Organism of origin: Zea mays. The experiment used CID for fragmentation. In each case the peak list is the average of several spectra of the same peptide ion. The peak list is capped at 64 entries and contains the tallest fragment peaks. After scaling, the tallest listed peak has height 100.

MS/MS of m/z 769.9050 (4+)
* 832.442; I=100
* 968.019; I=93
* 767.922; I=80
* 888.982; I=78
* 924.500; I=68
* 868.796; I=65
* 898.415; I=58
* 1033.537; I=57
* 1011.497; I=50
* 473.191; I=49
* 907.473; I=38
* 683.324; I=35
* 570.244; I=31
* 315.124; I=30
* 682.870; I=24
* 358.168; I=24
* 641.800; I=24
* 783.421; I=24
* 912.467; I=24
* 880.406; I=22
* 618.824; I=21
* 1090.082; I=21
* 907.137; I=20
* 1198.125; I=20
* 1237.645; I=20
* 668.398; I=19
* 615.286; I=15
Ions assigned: y6 at 668.398, y7 +D at 783.421, y8 +E at 912.467, y11^2 +PVQ at 618.824, y12^2 +K at 682.870, y14^2 +GL at 767.922, y15^2 +E at 832.442, y16^2 +I at 888.982, y17^2 +A at 924.500, y18^2 +S at 968.019, y19^2 +M at 1033.537, y20^2 +L at 1090.082, y24^3 at 868.796, y25^3 +D at 907.137, b4 at 358.168, b5 +D at 473.191, b6 +P at 570.244, b7 +L at 683.324, b9 +SQ at 898.415, b10 +L at 1011.497, b9-18 at 880.406, internal AQD at 315.124, y25^3 M+1 at 907.473
Peptide candidates: {"SAAQDPLSQLMSAIEGLKPVQEDSLAHIK": "99%"}
PTMs: none
Elemental formula: C133H222N36O45S
Matched intensity: 93%